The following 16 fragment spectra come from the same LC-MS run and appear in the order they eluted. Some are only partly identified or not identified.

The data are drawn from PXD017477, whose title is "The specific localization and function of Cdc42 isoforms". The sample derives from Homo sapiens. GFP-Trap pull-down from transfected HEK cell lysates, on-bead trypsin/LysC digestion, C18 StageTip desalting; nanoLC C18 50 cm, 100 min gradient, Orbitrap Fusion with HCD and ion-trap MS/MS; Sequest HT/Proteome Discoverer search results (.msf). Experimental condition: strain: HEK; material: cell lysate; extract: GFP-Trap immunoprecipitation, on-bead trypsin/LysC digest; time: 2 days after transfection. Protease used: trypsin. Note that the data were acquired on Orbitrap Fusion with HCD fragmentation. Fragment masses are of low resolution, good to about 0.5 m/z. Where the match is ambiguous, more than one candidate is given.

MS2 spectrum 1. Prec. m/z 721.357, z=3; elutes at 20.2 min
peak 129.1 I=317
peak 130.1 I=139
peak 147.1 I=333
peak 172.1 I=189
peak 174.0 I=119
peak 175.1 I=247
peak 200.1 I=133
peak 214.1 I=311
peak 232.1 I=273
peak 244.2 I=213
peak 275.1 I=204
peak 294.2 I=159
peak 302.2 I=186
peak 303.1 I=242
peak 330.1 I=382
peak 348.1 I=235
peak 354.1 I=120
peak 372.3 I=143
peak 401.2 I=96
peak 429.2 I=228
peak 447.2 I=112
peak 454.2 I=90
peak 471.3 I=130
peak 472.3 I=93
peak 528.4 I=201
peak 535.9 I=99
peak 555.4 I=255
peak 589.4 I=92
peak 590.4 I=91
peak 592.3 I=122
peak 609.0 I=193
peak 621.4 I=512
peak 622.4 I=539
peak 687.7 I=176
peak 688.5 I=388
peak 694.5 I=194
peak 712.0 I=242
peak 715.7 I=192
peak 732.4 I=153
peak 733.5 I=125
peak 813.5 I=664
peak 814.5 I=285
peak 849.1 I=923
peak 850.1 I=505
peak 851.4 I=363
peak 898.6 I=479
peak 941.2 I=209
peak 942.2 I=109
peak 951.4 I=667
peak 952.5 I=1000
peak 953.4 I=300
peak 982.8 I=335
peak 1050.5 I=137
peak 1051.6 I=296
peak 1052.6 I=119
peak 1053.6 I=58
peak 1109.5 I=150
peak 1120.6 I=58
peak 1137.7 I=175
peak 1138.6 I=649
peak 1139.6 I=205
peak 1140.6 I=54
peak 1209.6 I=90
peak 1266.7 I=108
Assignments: y1 at 175.1, y4^2 at 244.2, precursor-18^3 at 715.7, b13^2 at 732.4, y15^2 at 851.4, y17^2 at 952.5, y10 at 1120.6
Hits: {"EEDSCFSFPKPPVDPAKIR": "30%"}
Measured neutral mass: 2161.049 Da

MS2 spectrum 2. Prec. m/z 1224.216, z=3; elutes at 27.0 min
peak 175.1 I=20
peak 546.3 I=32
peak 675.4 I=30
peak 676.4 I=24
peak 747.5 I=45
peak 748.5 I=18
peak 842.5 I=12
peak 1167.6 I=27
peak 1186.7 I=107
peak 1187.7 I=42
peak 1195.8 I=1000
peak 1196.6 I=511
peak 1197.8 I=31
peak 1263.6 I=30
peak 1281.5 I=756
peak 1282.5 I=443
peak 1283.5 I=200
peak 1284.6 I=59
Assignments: none
Hits: unidentified
Measured neutral mass: 3669.626 Da

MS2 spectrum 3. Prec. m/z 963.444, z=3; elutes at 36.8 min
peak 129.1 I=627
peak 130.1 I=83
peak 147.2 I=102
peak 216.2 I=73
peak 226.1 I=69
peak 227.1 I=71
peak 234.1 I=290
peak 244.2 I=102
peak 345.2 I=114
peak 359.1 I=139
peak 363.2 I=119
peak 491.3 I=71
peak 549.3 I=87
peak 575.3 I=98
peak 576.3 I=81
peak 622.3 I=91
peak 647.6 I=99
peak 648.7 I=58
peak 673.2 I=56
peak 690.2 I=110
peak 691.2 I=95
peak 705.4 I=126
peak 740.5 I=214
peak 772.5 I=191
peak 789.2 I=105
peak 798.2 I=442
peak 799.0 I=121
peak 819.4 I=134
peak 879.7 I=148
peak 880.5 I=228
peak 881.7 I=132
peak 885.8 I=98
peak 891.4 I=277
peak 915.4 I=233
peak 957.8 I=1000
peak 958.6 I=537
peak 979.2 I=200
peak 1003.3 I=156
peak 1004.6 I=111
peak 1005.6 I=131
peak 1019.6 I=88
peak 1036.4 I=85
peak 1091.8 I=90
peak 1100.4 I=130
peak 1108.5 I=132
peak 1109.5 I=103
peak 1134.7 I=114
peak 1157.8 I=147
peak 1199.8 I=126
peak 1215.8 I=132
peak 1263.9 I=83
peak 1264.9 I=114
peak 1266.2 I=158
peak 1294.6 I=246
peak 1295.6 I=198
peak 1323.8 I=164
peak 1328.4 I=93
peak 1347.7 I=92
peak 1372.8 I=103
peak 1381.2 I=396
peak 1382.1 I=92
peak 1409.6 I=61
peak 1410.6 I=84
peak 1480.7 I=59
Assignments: none
Hits: unassigned
Measured neutral mass: 2887.310 Da

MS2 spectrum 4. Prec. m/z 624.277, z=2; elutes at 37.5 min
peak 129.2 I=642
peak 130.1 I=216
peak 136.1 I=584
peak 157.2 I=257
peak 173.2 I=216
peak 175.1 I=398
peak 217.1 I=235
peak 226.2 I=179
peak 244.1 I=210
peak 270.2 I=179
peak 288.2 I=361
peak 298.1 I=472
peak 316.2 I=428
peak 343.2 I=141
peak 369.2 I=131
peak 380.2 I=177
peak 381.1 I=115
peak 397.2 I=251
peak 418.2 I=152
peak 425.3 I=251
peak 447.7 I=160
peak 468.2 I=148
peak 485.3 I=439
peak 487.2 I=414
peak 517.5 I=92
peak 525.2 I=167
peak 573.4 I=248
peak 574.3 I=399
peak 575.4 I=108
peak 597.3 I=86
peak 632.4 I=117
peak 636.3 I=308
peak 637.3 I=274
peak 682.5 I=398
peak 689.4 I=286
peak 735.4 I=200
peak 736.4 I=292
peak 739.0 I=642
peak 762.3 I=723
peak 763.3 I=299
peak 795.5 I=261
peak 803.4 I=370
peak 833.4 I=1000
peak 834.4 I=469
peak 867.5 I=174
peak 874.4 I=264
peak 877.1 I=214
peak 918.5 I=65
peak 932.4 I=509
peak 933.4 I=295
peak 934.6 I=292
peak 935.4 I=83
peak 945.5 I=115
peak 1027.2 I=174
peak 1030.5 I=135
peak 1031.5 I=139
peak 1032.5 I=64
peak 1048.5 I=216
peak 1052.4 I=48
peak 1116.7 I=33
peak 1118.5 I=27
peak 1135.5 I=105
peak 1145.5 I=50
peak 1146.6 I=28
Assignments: none
Hits: unassigned
Measured neutral mass: 1246.539 Da

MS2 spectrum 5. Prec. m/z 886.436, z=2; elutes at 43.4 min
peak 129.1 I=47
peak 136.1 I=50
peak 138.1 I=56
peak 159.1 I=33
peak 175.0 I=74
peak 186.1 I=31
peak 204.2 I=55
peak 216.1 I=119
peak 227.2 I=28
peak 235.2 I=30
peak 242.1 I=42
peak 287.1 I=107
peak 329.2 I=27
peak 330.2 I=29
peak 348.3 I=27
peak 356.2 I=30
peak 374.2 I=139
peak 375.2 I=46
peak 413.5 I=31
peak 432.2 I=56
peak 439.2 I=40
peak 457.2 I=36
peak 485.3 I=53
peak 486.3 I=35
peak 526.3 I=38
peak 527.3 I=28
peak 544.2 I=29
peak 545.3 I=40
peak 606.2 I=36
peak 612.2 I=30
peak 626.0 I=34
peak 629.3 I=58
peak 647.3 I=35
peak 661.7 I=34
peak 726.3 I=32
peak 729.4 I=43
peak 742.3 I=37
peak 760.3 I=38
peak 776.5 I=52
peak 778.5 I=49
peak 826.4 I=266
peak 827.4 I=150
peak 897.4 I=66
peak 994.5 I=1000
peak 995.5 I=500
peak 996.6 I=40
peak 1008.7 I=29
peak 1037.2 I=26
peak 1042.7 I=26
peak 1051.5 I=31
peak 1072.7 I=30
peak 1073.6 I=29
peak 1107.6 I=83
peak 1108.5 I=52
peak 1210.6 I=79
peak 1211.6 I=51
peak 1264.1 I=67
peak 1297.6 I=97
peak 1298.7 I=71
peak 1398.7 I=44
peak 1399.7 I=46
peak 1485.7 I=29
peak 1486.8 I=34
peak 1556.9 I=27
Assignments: y1 at 175.0, b2 at 216.1, b3 at 287.1, b4-18 at 356.2, b4 at 374.2, b4 isotope at 375.2, y4 at 432.2, b5-18 at 457.2, b7-18 at 647.3, y7 at 729.4, b8-18 at 760.3, b8 at 778.5, y8 at 826.4, y8 isotope at 827.4, y9 at 897.4, y10 at 994.5, y10 isotope at 995.5, y11 at 1107.6, y11 isotope at 1108.5, y12 at 1210.6, b13 at 1211.6, y13 at 1297.6, y13 isotope at 1298.7, y14 at 1398.7, a15 at 1399.7, y15 at 1485.7, y16 at 1556.9
Hits: {"SQASTSCLPAPPAESVAR": "90%"}
Organism: Homo sapiens
Measured neutral mass: 1770.857 Da

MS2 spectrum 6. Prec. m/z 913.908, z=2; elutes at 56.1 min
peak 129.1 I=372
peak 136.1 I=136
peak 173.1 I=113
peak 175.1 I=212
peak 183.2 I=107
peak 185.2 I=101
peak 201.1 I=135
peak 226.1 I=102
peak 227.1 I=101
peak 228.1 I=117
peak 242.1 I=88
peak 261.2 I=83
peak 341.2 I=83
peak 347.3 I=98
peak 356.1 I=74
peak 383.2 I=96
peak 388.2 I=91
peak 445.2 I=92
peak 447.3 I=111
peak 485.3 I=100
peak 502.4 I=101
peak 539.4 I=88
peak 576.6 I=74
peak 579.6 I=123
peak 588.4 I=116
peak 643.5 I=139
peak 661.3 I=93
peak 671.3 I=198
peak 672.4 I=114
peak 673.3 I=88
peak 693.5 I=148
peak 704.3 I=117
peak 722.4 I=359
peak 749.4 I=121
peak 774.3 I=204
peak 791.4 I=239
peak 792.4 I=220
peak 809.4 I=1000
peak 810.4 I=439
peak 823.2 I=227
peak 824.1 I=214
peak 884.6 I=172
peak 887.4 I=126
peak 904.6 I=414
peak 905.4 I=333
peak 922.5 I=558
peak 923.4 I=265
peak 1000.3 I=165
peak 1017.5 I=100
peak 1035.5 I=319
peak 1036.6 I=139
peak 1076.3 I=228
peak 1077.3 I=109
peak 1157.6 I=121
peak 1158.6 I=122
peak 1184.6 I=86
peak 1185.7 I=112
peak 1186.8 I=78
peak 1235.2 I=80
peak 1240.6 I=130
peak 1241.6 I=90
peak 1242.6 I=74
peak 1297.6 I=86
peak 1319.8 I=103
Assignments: none
Hits: no confident match
Measured neutral mass: 1825.801 Da

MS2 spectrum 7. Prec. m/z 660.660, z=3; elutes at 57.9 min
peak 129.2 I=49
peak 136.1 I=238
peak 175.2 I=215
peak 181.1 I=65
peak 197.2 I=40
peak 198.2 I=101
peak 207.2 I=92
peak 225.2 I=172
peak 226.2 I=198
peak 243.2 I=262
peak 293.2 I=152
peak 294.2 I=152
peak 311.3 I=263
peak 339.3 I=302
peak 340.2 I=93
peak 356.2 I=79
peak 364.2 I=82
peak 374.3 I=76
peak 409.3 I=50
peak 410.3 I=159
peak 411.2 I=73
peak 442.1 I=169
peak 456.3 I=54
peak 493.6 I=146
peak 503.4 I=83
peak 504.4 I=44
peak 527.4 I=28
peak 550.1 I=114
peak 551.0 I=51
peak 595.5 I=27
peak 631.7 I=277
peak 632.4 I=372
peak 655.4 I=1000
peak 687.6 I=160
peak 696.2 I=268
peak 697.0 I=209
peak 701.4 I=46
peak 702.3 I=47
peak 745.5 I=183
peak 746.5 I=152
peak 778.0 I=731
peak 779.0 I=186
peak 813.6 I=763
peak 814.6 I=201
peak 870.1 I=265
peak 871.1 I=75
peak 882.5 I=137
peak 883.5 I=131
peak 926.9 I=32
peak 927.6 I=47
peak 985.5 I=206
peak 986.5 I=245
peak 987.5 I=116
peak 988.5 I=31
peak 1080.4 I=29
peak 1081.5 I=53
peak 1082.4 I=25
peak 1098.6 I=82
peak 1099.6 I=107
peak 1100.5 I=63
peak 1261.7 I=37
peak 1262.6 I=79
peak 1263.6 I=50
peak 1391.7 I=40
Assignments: imm Y at 136.1, y1 at 175.2, b2-18 at 225.2, b2-17 at 226.2, b2 at 243.2, b3-17 at 339.3, b3 at 356.2, y3 at 374.3, b4-18 at 409.3, b4-17 at 410.3, y7^2 or b7^2 at 442.1, y8^2 at 493.6, y4 at 503.4, y9^2 or b9^2 at 550.1, y10^2 at 631.7, y5 at 632.4, y11^2 at 696.2, b6-18 at 701.4, b6-17 at 702.3, y6 at 745.5, y7 at 882.5, y8 at 985.5, y9 or b9 at 1098.6, y10 at 1261.7
Hits: {"QNIAYEYLCHLEEAKR": "90%"}
Organism: Homo sapiens
Measured neutral mass: 1978.958 Da

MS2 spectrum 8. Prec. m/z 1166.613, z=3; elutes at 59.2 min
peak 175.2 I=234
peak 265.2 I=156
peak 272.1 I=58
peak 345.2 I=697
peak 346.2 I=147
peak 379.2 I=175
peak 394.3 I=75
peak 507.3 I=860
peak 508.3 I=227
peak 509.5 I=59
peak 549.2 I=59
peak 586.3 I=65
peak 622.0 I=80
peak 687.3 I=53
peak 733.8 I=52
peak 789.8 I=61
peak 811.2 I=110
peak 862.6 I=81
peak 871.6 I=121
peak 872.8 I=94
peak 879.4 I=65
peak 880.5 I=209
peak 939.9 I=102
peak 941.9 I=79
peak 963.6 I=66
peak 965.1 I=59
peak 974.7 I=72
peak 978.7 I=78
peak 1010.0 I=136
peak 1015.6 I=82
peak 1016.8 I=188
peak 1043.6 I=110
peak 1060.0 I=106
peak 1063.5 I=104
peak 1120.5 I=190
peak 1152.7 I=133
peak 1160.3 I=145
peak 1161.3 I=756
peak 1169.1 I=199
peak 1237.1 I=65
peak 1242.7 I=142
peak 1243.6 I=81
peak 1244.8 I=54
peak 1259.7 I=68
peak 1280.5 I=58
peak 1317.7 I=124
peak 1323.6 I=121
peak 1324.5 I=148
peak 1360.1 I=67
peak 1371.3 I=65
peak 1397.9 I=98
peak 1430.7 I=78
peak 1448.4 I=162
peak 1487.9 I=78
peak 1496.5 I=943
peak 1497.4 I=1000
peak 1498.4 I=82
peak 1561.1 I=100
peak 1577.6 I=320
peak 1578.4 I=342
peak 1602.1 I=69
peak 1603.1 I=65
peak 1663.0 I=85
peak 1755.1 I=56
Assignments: none
Hits: no reliable match
Measured neutral mass: 3496.817 Da

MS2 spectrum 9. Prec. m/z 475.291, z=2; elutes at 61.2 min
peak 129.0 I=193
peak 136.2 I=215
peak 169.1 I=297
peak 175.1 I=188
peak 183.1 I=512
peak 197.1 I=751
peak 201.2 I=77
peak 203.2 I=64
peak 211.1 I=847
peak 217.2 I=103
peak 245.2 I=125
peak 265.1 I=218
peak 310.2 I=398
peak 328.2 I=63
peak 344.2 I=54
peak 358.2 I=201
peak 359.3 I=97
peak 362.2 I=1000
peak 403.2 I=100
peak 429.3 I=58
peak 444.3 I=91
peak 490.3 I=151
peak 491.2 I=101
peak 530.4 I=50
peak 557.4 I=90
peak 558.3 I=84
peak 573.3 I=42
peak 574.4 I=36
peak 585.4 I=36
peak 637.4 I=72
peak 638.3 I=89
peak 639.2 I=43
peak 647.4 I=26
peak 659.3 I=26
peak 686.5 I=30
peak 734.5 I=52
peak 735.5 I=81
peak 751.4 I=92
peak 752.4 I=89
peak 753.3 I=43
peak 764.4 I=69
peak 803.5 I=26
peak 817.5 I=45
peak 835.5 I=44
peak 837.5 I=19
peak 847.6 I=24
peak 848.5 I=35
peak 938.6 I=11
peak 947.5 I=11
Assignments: a2 at 169.1, y1 at 175.1, b2 at 197.1, b3 at 344.2, b5 at 647.4
Hits: {"VPFFRKR": "70%"}
Measured neutral mass: 948.567 Da

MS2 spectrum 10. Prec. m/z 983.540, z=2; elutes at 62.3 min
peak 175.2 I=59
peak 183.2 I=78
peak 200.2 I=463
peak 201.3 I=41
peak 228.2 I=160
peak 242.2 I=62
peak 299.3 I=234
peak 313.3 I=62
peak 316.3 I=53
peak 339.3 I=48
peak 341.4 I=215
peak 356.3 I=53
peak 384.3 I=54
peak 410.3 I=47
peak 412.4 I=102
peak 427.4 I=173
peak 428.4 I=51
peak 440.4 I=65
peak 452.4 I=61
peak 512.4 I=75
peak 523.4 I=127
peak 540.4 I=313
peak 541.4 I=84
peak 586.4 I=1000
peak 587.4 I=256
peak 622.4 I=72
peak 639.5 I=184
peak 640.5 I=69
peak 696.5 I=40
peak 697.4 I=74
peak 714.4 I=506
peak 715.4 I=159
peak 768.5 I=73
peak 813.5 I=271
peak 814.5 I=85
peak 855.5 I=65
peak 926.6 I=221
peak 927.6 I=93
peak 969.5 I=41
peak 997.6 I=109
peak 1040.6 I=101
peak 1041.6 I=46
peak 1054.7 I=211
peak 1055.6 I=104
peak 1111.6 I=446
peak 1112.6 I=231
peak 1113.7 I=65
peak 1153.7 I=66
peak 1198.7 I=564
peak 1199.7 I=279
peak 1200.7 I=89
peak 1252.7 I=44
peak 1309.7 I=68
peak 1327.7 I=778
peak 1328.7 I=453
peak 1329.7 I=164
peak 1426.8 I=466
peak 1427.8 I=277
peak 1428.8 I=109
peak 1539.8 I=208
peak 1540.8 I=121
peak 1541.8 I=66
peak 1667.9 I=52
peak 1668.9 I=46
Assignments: none
Hits: unknown
Measured neutral mass: 1965.065 Da

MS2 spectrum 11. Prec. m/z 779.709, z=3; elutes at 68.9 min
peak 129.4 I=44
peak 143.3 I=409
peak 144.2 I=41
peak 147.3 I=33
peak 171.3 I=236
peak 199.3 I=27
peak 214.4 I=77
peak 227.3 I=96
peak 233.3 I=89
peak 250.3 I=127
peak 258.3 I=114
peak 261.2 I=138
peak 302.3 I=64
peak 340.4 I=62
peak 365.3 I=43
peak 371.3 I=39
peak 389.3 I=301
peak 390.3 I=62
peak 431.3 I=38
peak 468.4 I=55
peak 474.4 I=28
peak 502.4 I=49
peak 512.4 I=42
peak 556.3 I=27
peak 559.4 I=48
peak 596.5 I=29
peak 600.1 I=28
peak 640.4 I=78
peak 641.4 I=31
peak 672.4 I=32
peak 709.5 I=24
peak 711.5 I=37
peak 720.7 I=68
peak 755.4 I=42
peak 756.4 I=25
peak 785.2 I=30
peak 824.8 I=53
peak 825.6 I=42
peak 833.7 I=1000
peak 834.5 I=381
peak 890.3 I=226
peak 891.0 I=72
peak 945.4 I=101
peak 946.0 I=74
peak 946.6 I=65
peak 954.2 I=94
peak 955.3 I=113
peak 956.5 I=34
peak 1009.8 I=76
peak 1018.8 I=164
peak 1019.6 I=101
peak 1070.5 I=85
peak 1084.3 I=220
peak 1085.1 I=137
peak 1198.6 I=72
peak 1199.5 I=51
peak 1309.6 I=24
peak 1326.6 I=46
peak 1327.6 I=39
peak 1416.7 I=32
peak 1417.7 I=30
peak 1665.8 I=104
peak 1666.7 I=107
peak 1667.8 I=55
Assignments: a2 at 143.3, y1 at 147.3, b2 at 171.3, y2-17 at 233.3, y2 at 250.3, b3 at 302.3, y3 at 365.3, b4 at 431.3, y4 at 512.4, y14^3 at 556.3, b5 at 559.4, y10^2 at 600.1, y5 at 640.4, y5 isotope at 641.4, b6 at 672.4, y12-18^2 at 711.5, y12^2 at 720.7, y6 at 755.4, y6 isotope at 756.4, y13^2 at 785.2, y14^2 at 833.7, y15^2 at 890.3, y16-18^2 or y16-17^2 at 945.4, y16^2 at 954.2, y8 at 955.3, y8 isotope at 956.5, y17^2 at 1018.8, y9 at 1070.5, y18^2 at 1084.3, y10 at 1198.6, y10 isotope at 1199.5, y11-17 at 1309.6, y11 at 1326.6, y11 isotope at 1327.6, y14 at 1665.8, y14 isotope at 1666.7
Hits: {"AVMEQIPEIQKDSLDQFDCK": "90%"}
Organism: Homo sapiens
Measured neutral mass: 2336.105 Da

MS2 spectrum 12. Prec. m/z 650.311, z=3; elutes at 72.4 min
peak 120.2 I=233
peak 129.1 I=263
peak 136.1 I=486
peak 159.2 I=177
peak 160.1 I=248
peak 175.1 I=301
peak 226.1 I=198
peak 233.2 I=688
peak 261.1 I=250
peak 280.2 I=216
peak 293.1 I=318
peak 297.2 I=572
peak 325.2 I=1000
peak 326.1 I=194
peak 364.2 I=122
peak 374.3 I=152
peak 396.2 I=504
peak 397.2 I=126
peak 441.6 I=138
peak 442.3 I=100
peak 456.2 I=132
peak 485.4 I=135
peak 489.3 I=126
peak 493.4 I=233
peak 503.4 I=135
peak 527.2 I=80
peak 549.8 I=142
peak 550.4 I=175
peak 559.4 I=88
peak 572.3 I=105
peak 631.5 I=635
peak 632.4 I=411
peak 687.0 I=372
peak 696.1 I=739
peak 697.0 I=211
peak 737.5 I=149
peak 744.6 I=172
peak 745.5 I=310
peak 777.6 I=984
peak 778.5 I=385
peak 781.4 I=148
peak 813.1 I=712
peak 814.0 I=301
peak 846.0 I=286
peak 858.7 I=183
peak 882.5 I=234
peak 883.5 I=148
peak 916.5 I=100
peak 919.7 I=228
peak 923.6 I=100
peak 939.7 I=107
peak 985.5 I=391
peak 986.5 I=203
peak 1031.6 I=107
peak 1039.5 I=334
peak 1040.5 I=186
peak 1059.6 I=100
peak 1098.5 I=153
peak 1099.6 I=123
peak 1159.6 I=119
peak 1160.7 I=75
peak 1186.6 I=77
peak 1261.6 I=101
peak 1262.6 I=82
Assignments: imm Y at 136.1, y1 at 175.1, b2 at 226.1, b5^2 at 280.2, a3 at 297.2, b3 at 325.2, y3 at 374.3, b4 at 396.2, b4 isotope at 397.2, y8^2 at 493.4, y4 at 503.4, y9^2 at 549.8, b5 at 559.4, y10^2 at 631.5, y11^2 at 696.1, y6 at 745.5, y12^2 at 777.6, y13^2 at 813.1, y7 at 882.5, y7 isotope at 883.5, y15^2 at 919.7, y8 at 985.5, y8 isotope at 986.5, y9 at 1098.5, y9 isotope at 1099.6, b10-18 at 1186.6, y10 at 1261.6, y10 isotope at 1262.6
Hits: {"[-17.0265]-QNVAYEYLCHLEEAKR": "90%"}
Organism: Homo sapiens
Measured neutral mass: 1947.911 Da

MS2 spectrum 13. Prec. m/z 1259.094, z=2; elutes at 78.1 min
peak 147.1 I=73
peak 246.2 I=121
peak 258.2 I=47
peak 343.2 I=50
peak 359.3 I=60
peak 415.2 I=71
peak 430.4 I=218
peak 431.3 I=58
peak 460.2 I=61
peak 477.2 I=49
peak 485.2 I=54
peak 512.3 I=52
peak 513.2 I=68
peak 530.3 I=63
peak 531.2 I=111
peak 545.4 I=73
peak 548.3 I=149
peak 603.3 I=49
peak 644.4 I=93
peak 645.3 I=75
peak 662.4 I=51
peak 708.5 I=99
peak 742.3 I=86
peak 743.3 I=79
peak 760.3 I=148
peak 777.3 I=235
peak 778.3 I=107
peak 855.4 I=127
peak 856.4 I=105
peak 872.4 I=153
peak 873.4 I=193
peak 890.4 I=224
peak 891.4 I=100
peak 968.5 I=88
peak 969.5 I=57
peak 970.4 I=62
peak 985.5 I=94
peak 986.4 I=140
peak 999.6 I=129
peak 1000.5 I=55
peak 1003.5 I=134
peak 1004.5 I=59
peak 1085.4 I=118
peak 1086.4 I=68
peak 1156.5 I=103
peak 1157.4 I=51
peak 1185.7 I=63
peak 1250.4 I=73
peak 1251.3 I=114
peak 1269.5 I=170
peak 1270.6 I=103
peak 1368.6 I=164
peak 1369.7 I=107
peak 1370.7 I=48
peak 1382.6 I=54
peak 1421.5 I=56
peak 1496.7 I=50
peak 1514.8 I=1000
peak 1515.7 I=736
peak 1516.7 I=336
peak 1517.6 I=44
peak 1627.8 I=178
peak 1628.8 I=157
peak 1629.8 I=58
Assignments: y2 at 246.2, b3-18 at 258.2, y3 at 359.3, y4 at 430.4, y4 isotope at 431.3, b5-17 at 460.2, b5 at 477.2, b6-18 at 530.3, b6-17 at 531.2, y5 at 545.4, b6 at 548.3, b7-18 at 644.4, b7 at 662.4, y6 at 708.5, b8-17 at 760.3, b8 at 777.3, b8 isotope at 778.3, b9-18 at 872.4, b9-17 at 873.4, b9 at 890.4, b9 isotope at 891.4, b10-18 at 985.5, b10-17 at 986.4, y8 at 999.6, y8 isotope at 1000.5, b10 at 1003.5, b10 isotope at 1004.5, y10 at 1185.7, y13-18 at 1496.7, y13 at 1514.8, y13 isotope at 1515.7, y14 at 1627.8, y14 isotope at 1628.8
Hits: {"SSTSNANDIIPECADKYYDALVK": "90%"}
Organism: Homo sapiens
Measured neutral mass: 2516.173 Da

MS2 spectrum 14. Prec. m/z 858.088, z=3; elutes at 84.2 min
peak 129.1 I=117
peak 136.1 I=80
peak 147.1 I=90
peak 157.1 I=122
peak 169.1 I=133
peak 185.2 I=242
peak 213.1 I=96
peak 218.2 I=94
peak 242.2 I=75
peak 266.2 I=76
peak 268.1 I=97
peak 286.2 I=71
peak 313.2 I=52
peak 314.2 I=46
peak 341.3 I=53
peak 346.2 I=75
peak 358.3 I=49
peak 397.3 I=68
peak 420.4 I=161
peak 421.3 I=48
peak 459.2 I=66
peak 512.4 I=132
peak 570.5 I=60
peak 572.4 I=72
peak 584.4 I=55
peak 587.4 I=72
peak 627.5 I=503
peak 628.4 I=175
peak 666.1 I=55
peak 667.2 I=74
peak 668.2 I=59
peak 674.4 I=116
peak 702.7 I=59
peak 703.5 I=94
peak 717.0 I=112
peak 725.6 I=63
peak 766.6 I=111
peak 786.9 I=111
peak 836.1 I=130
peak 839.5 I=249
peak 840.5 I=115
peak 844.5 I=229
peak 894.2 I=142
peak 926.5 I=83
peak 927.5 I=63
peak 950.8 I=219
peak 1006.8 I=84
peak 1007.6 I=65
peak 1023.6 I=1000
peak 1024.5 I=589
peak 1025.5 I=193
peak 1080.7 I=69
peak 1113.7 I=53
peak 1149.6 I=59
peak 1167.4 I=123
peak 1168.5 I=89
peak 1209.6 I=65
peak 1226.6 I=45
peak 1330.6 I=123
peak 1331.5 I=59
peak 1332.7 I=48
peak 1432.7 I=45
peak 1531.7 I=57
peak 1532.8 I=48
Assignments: none
Hits: none found
Measured neutral mass: 2571.242 Da

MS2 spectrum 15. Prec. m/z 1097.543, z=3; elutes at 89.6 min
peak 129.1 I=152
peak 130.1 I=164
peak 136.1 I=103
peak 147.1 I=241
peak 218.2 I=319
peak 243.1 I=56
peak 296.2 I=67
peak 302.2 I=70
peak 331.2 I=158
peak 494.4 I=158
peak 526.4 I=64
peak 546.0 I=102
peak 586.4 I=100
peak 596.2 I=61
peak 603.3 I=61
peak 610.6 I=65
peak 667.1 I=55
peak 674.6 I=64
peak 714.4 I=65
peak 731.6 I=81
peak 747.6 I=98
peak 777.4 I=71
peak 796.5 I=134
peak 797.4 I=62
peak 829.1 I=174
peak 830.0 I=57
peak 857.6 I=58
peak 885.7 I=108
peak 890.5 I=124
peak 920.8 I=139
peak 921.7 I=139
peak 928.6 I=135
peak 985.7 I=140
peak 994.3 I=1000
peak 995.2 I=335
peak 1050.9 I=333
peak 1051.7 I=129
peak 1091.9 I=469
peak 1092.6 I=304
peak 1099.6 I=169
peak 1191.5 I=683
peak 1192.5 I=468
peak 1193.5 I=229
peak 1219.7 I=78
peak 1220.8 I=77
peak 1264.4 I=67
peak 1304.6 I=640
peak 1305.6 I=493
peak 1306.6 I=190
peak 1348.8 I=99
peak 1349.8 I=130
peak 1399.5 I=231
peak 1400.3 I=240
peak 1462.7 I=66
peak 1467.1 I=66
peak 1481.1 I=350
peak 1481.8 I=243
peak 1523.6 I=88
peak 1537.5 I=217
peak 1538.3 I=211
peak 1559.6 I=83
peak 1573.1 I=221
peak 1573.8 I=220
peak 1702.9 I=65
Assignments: a1 or y1-18 at 129.1, y1-17 at 130.1, imm Y at 136.1, y1 at 147.1, y2 at 218.2, b4^2 at 302.2, y3 at 331.2, y4 at 494.4, y10^2 at 546.0, b10^2 at 596.2, b4 at 603.3, y11^2 at 610.6, y13^2 at 731.6, b6 at 777.4, b7 at 890.5, y18^2 at 994.3, y19^2 at 1050.9, b10 at 1191.5, b10 isotope at 1192.5, y11 at 1219.7, b22^2 at 1264.4, b11 at 1304.6, b11 isotope at 1305.6, y12 at 1348.8, b24^2 at 1349.8, b25^2 at 1399.5, y26-18^2 at 1400.3, b26^2 at 1481.1, b27^2 at 1537.5, b28^2 at 1573.1, y14-17 at 1573.8
Hits: {"RWMEACLGEDLPPTTELEEGLRNGVYLAK": "90%"}
Organism: Homo sapiens
Measured neutral mass: 3289.607 Da

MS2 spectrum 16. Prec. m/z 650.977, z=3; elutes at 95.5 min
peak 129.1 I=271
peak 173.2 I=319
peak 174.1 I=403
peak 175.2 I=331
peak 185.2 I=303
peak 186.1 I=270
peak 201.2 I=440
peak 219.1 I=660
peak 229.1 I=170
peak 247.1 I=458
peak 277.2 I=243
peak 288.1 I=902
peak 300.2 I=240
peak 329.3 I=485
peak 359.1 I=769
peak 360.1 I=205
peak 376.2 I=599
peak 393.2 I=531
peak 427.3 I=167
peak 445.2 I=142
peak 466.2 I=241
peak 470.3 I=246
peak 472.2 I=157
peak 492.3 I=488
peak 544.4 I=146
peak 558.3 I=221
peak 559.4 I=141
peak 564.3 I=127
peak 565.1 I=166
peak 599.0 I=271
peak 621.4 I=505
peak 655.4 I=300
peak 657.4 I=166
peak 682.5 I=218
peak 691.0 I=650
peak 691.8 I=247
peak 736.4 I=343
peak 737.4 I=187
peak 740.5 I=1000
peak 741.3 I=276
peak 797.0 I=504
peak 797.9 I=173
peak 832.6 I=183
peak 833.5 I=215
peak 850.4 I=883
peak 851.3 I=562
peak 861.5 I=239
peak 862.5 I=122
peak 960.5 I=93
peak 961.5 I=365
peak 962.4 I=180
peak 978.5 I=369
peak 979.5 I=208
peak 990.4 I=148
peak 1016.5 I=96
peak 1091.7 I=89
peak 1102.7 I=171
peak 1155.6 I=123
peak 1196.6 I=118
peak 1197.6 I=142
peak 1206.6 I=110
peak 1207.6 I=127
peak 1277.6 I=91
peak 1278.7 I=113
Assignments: none
Hits: no reliable match
Measured neutral mass: 1949.909 Da